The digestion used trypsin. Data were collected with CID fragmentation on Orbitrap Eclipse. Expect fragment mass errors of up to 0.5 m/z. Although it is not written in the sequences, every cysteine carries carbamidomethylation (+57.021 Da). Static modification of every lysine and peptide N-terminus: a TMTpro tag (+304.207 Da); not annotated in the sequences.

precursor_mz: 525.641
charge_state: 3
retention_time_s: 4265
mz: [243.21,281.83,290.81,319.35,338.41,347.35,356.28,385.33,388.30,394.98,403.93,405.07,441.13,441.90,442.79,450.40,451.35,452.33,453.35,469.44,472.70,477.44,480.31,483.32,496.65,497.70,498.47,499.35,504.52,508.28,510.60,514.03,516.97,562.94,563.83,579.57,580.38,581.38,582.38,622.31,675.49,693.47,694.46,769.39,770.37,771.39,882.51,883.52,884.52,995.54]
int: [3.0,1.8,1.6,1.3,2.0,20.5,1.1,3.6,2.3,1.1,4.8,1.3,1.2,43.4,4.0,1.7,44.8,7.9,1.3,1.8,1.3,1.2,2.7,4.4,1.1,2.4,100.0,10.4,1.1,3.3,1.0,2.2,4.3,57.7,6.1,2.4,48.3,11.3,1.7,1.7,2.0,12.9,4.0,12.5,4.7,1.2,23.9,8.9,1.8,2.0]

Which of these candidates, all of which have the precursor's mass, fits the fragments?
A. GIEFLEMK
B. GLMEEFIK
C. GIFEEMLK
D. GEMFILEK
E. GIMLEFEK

Selected: D, GEMFILEK. The matched b and y ions number 3 for A, 2 for B, 3 for C, 11 for D and 4 for E.

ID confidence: secure, 98%
Peak identities:
mz,ion
347.35,y3++
385.33,b4++
403.93,y4++
441.90,b5++
451.35,y1
452.33,y1 iso1
498.47,b6++
562.94,b7++
580.38,y2
581.38,y2 iso1
693.47,y3
694.46,y3 iso1
769.39,b4
770.37,b4 iso1
882.51,b5
883.52,b5 iso1
995.54,b6